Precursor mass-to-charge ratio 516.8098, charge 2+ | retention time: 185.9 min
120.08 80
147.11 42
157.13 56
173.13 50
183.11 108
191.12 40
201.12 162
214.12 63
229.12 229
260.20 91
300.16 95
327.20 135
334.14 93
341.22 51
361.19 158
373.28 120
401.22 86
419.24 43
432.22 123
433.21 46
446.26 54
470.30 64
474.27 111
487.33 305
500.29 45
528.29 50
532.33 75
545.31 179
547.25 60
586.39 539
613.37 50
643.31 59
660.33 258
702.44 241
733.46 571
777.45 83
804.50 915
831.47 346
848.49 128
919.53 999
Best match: LDAFVNLLK
Posterior probability: 0.99
Alternatives: -
Intensity explained: 77%
Cleavages seen: 8 of 8
Source protein: V-type proton ATPase subunit H (BN1205_039780, A0A125YWH2)
Observed mass: 1031.605 Da
Ions assigned:
120.08 80 Imm-F
147.11 42 y1
157.13 56 ?
173.13 50 ?
183.11 108 ?
191.12 40 ?
201.12 162 a2
214.12 63 int VN
229.12 229 b2
260.20 91 y2
300.16 95 b3
327.20 135 int VNL
334.14 93 int DAF
341.22 51 int NLL
361.19 158 int FVN
373.28 120 y3
401.22 86 ?
419.24 43 ?
432.22 123 int AFVN
433.21 46 int DAFV
446.26 54 ?
470.30 64 y4-NH3
474.27 111 int FVNL
487.33 305 y4
500.29 45 ?
528.29 50 b5-H2O
532.33 75 ?
545.31 179 ?
547.25 60 ?
586.39 539 y5
613.37 50 ?
643.31 59 b6-NH3
660.33 258 b6
702.44 241 ?
733.46 571 y6
777.45 83 ?
804.50 915 y7
831.47 346 ?
848.49 128 ?
919.53 999 y8

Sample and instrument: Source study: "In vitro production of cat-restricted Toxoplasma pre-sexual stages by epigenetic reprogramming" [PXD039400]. The study's record names Homo sapiens and Toxoplasma gondii RH. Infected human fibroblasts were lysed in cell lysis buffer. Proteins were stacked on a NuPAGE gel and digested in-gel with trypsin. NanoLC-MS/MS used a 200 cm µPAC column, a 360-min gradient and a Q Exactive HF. Experimental condition: strain: RH AP2XII-1 mAID / AP2XI-2 mAID; material: infected human foreskin fibroblast cells; genotype: AP2XII-1 and AP2XI-2 conditional double knockdown (auxin-inducible degron); treatment: indole-3-acetic acid (AP2 depletion); time: 48 h; medium: DMEM with 10% fetal bovine serum. Digestion: trypsin. Data were collected on Q Exactive HF.